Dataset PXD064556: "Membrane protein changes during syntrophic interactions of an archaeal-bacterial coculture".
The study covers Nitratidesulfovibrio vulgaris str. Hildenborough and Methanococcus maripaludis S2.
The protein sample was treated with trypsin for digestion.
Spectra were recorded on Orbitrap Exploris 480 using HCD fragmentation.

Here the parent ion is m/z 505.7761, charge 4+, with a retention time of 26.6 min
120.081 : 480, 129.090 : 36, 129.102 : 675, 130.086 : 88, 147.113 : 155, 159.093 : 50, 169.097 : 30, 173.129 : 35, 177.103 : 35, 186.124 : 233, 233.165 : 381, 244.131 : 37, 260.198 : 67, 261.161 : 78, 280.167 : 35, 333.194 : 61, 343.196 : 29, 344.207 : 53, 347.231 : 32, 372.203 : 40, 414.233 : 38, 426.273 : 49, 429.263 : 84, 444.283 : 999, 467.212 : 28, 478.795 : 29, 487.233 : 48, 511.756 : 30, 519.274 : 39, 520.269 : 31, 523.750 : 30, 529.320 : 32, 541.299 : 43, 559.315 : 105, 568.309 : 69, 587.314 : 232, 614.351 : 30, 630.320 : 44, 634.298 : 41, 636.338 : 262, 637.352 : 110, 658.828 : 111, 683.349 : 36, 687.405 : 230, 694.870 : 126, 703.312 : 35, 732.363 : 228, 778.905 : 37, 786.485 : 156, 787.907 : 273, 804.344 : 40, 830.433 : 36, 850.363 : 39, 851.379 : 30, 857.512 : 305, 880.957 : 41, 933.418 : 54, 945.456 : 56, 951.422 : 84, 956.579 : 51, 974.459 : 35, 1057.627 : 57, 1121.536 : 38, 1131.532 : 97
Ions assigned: 120.081 imm(F) | 129.102 y(1)-H2O | 130.086 y(1)-NH3 | 147.113 y(1) | 159.093 imm(W) | 186.124 int(GK) | 233.165 a(2) | 244.131 int(KD) | 260.198 y(2) | 261.161 b(2) | 333.194 int(FGK) | 344.207 y(6)++ | 347.231 y(3) | 372.203 int(GKW) | 414.233 int(AVKD) | 426.273 y(4)-H2O | 429.263 y(8)++ | 444.283 y(4) | 478.795 y(9)++ | 487.233 int(GKWD) | 519.274 int(FGKW) | 523.750 b(9)-H2O++ | 529.320 y(10)++ | 541.299 y(5)-H2O | 559.315 y(5) | 568.309 y(15)+++ | 587.314 y(16)+++ | 614.351 b(5)-H2O | 636.338 y(17)+++ | 637.352 y(12)++ | 658.828 b(12)-NH3++ | 687.405 y(6) | 694.870 y(13)++ | 778.905 y(14)-H2O++ | 786.485 y(7) | 787.907 y(14)++ | 857.512 y(8) | 880.957 b(16)++ | 945.456 b(8)-H2O | 956.579 y(9) | 1057.627 y(10)
Top hit: LFGKWDSETVAVKDPSLK
Confidence: near certain
Modifications: none | Formula: C93H146N22O28 | Theoretical neutral mass: 2019.0677 Da | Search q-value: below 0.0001 | Source protein: Small ribosomal subunit protein uS7 (rps7, Q6LXI3) | Residues: 5-22 | Taxon: Methanococcus maripaludis